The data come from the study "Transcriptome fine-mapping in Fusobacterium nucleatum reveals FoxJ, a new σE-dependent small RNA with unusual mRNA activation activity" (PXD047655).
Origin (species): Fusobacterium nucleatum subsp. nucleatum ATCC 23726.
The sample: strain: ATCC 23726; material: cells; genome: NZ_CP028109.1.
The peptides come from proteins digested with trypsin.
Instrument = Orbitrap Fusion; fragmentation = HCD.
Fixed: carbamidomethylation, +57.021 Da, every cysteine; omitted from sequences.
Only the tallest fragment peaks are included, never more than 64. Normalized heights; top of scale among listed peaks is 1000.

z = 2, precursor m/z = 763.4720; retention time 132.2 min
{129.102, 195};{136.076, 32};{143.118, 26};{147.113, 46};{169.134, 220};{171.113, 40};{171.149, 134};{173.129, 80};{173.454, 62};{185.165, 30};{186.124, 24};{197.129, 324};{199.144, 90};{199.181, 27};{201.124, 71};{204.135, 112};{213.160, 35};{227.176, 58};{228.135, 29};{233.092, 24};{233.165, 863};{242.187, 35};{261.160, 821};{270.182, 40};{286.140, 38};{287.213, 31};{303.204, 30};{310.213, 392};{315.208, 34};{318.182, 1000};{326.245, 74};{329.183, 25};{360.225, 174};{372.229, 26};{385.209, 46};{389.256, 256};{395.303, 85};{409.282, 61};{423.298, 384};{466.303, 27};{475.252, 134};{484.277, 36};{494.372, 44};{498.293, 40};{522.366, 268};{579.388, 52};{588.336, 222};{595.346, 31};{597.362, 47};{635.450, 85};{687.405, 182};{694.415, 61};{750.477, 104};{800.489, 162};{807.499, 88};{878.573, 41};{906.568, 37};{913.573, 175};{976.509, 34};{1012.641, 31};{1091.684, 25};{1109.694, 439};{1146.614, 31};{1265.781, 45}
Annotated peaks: 147.11 = y1 | 204.14 = y2 | 303.20 = y3 | 360.23 = y4 | 475.25 = y5 | 588.34 = y6 | 687.41 = y7 | 800.49 = y8 | 913.57 = y9 | 1012.64 = y10 | 1109.69 = y11 | 1265.78 = y13 | 261.16 = b2 | 318.18 = b3 | 129.10 = y1-H2O | 186.12 = y2-H2O | 1091.68 = y11-H2O | 233.17 = a2 | 143.12 = int. LG-CO | 169.13 = int. VP-CO | 171.11 = int. LG | 185.17 = int. VI-CO | 197.13 = int. VP | 199.18 = int. IL-CO | 213.16 = int. VI | 227.18 = int. IL | 270.18 = int. LGV | 286.14 = int. LDG | 310.21 = int. PVI | 326.25 = int. VIL | 385.21 = int. VLDG | 409.28 = int. VPVI | 423.30 = int. PVIL | 522.37 = int. PVILV | 635.45 = int. PVILVL
Possible sequences:
1. FLGVPVILVLDGVGK (secure, 99%)
Modified residues: none
Theoretical neutral mass: 1524.9280 Da
Intensity explained: 80%
Protein match: Cobyrinate a,c-diamide synthase (cbiA, Q8R659)
Location: 104-118
Observed mass: 1524.929 Da